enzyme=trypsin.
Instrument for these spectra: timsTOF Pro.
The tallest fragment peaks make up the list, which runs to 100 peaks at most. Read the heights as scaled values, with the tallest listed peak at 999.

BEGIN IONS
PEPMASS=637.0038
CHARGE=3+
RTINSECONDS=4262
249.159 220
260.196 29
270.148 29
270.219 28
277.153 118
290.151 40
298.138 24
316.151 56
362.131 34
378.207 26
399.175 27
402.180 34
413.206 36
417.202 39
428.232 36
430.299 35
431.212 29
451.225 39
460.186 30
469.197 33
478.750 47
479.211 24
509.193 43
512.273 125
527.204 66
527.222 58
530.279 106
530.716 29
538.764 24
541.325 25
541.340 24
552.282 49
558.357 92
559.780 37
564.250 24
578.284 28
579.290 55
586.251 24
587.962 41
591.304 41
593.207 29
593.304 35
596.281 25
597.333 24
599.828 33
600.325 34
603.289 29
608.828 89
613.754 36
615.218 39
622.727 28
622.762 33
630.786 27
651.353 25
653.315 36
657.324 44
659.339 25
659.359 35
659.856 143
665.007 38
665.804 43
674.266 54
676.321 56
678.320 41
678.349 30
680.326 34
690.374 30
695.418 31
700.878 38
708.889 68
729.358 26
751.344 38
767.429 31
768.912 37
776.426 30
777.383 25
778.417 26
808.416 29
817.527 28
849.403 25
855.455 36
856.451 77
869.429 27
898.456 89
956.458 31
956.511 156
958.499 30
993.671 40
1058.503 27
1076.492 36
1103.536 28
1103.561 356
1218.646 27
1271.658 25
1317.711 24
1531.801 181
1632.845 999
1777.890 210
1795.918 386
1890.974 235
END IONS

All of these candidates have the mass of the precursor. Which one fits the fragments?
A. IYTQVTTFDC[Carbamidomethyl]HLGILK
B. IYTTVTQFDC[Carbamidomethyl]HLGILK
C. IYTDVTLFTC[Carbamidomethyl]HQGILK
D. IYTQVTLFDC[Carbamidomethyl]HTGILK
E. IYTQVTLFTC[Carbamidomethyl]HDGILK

C. How many b and y ions match? 8 for A, 8 for B, 21 for C, 8 for D and 8 for E.

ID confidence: firm
Matched peaks:
* 1632.845 = y14
* 1795.918 = y15
* 1103.561 = y9
* 249.159 = a2
* 1777.890 = y15-H2O
* 1531.801 = y13
* 956.511 = y8
* 277.153 = b2
* 558.357 = y5
* 608.828 = y10(2+)
* 898.456 = y15(2+)
* 708.889 = y12(2+)
* 527.204 = int. TC[Carbamidomethyl]HQ
* 316.151 = int. TDV
* 676.321 = b11(2+)
* 552.282 = y9(2+)
* 478.750 = y8(2+)
* 428.232 = y7(2+)
* 855.455 = y7
* 430.299 = y4
* 659.359 = y11(2+)
* 600.325 = y10-NH3(2+)
* 599.828 = y10-H2O(2+)
* 695.418 = y6
* 260.196 = y2
* 808.416 = y14-NH3(2+)
* 378.207 = b3
* 479.211 = int. YTDV
* 541.340 = y5-NH3
* 1317.711 = y11
* 298.138 = int. TDV-H2O